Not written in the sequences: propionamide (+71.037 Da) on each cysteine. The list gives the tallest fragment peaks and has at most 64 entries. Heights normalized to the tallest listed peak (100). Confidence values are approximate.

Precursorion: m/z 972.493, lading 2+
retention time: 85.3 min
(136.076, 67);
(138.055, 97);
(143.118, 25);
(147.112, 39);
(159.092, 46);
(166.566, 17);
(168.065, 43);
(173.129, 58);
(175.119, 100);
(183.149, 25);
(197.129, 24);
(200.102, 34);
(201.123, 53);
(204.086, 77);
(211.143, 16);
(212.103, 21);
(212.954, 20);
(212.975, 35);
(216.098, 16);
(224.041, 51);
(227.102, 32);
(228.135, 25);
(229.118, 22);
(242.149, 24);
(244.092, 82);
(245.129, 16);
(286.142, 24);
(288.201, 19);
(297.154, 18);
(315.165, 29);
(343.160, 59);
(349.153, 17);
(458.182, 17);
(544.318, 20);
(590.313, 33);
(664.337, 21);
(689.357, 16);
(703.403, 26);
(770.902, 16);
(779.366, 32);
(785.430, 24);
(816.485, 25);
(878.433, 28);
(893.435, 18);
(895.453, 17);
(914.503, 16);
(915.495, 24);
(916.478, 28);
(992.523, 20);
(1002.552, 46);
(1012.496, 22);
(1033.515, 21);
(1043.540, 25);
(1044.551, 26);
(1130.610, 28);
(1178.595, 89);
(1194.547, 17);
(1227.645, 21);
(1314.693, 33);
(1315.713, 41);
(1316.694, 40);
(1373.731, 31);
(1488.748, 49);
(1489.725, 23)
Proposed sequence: GDAVIDGWQWLINDTLK
Confidence: almost certain
Explained intensity: 26% | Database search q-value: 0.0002 | Protein match: Tubulin-specific chaperone D (TBCD, Q28205) | Location: 703-719 | Species: Bos taurus | Observed mass: 1942.971 Da
Assignments: b3 = 244.09 | b4 = 343.16 | y12 = 1488.75 | y8 = 1002.55 | imm(W) = 159.09 | y10 = 1316.69 | y1 = 147.11 | y5 = 590.31 | y11 = 1373.73 | a4 = 315.17 | y9 = 1130.61 | y6 = 703.40 | y7 = 816.49 | a3 = 216.10

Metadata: Derived from Bos taurus. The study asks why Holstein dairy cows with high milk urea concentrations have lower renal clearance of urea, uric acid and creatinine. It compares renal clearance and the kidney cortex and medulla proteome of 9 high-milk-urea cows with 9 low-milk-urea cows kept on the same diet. Conditions of this sample: strain: German Holstein; material: kidney cortex and medulla; medium: total mixed ration, 15% crude protein. Protein cleavage by trypsin. Which instrument? Q Exactive HF.